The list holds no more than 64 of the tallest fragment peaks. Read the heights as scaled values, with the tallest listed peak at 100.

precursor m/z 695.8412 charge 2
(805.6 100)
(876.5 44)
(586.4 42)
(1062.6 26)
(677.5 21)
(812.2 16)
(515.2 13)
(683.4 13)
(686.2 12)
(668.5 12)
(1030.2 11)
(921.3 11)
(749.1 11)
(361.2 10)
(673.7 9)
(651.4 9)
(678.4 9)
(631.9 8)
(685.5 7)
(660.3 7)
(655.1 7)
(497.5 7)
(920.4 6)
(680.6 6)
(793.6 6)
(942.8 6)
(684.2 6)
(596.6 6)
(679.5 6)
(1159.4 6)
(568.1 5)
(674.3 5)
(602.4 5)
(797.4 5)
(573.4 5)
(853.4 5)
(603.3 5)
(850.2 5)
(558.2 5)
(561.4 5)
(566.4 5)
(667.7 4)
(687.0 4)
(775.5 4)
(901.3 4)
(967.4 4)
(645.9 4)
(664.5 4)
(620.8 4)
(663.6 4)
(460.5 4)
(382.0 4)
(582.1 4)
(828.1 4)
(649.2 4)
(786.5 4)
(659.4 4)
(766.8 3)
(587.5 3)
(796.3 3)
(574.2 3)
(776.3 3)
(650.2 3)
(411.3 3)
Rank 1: GAAEWAPFTVEGR, 0.99
Mods: none
Calculated mass: 1389.6677 Da
Precursor mass error: +0.1 ppm
Explained intensity: 46%
Fragment matches:
  805.6 y7
  876.5 y8
  586.4 b6
  1062.6 y9
  515.2 b5
  683.4 b7
  361.2 y3
  631.9 y11++
  684.2 b7 isotope
  561.4 y5
  587.5 b6 isotope

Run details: Source organism: Verticillium longisporum. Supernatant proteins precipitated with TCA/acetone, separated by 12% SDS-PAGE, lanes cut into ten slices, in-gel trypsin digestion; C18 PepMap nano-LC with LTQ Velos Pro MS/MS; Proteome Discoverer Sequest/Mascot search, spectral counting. Recorded for this sample: strain: Vl43; material: culture supernatant (exoproteome); medium: simulated xylem medium; time: 4 days in test medium after 4 days pre-culture. Proteins were digested with trypsin. Instrument = LTQ Orbitrap Velos; fragmentation = CID. Fragment m/z values are accurate only to about 0.5.